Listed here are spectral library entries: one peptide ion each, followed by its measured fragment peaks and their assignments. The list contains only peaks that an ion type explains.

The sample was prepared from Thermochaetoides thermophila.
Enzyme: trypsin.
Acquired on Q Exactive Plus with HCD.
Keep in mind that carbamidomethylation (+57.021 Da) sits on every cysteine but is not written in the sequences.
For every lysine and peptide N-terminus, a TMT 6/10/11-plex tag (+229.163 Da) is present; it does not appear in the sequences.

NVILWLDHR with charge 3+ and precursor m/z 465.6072
110.0709 <4> (immonium H) | 156.5921 <2> (y2++) | 157.1080 <1> (y1-H2O) | 158.0920 <1> (y1-NH3) | 159.0912 <43> (immonium W) | 175.1184 <16> (y1) | 214.1057 <1> (y3++) | 230.1697 <3> (intact tag) |
253.0921 <2> (internal DH) | 270.6472 <2> (y4++) | 272.1747 <3> (internal LW-CO) | 294.1663 <4> (y2-H2O) | 295.1505 <4> (y2-NH3) | 300.1697 <2> (internal LW) | 312.1768 <83> (y2) | 316.2166 <2> (a1) |
344.2119 <30> (b1) | 355.1732 <9> (y5-NH3++) | 363.6866 <2> (y5++) | 366.1744 <1> (internal LDH) | 410.1759 <2> (y3-NH3) | 415.2853 <21> (a2) | 427.2034 <13> (y3) | 443.2801 <100> (b2) |
522.2770 <2> (y4-H2O) | 523.2596 <1> (y4-NH3) | 528.3693 <6> (a3) | 540.2875 <24> (y4) | 552.2562 <1> (internal WLDH) | 556.3640 <69> (b3) | 641.4534 <3> (a4) | 669.4484 <40> (b4) |
708.3570 <2> (y5-H2O) | 709.3410 <3> (y5-NH3) | 726.3668 <37> (y5) | 822.4305 <2> (y6-NH3) | 827.5329 <1> (a5) | 839.4507 <19> (y6) | 855.5287 <3> (b5)
Estimated confidence: 99%

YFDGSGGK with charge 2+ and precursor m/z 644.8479
230.1696 <100> (intact tag) | 365.2375 <18> (a1) | 376.2746 <20> (y1) | 393.2324 <40> (b1) | 433.2949 <12> (y2) | 490.3185 <12> (y3) | 512.3051 <7> (a2) | 540.2992 <14> (b2) |
577.3489 <8> (y4) | 634.3713 <87> (y5) | 655.3273 <78> (b3) | 712.3532 <6> (b4) | 749.3976 <28> (y6) | 771.3813 <7> (a5) | 799.3819 <8> (b5) | 896.4662 <49> (y7)
Estimated confidence: 99%

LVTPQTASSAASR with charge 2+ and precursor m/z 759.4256
175.1184 <18> (y1) | 230.1694 <69> (intact tag) | 245.1236 <5> (y2-NH3) | 315.2582 <25> (a1) | 316.1602 <5> (y3-NH3) | 343.2530 <59> (b1) | 414.3254 <9> (a2) | 442.3213 <46> (b2) |
543.3688 <52> (b3) | 578.2869 <6> (y6) | 649.3271 <6> (y7) | 750.4264 <23> (prec-H2O++) | 768.4803 <9> (b5) | 869.5253 <6> (b6) | 940.5625 <6> (b7) | 975.4830 <100> (y10) |
1076.5293 <63> (y11) | 1114.6315 <5> (b9) | 1175.5983 <66> (y12) | 1185.6550 <7> (b10) | 1256.7042 <5> (b11)
Estimated confidence: 99%

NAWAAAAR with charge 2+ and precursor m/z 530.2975
112.0867 <10> (immonium R-NH3) | 158.0920 <20> (y1-NH3) | 175.1186 <100> (y1) | 229.1291 <21> (y2-NH3) | 230.1697 <79> (intact tag) | 246.1552 <12> (y2) | 300.1654 <17> (y3-NH3) | 317.1921 <16> (y3) |
344.2122 <36> (b1) | 387.2535 <9> (a2) | 415.2492 <28> (b2) | 459.2661 <16> (y5) | 521.2918 <15> (prec-H2O++) | 521.7859 <36> (prec-NH3++) | 573.3309 <8> (a3) | 601.3293 <37> (b3) |
645.3450 <27> (y6) | 672.3658 <66> (b4) | 716.3834 <43> (y7) | 743.4022 <80> (b5) | 796.4218 <21> (b6-H2O) | 814.4405 <62> (b6) | 885.4747 <24> (b7)
Estimated confidence: 99%

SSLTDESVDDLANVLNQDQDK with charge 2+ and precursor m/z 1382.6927
230.1693 <75> (intact tag) | 289.2065 <7> (a1) | 317.2001 <21> (b1) | 376.2742 <92> (y1) | 404.2328 <22> (b2) | 489.3229 <15> (a3) | 491.2981 <20> (y2) | 517.3162 <21> (b3) |
602.3350 <8> (y3-NH3) | 618.3648 <21> (b4) | 619.3590 <65> (y3) | 733.3912 <100> (b5) | 862.4374 <53> (b6) | 931.4568 <7> (b7-H2O) | 949.4663 <23> (b7) | 959.4670 <7> (y6-NH3) |
976.4878 <52> (y6) | 1030.5287 <9> (b8-H2O) | 1048.5331 <15> (b8) | 1072.5315 <7> (y7-NH3) | 1089.5693 <39> (y7) | 1163.5551 <33> (b9) | 1188.6431 <11> (y8) | 1278.5889 <58> (b10) |
1302.6860 <23> (y9) | 1373.6970 <19> (y10) | 1374.1830 <43> (prec-NH3++) | 1391.6748 <15> (b11) | 1462.6989 <12> (b12) | 1486.8054 <17> (y11) | 1487.8022 <18> (y11 M+1) | 1576.7437 <15> (b13) |
1601.8271 <8> (y12) | 1602.8224 <9> (y12 M+1) | 1675.8060 <6> (b14) | 1716.8453 <9> (y13)
Estimated confidence: 99%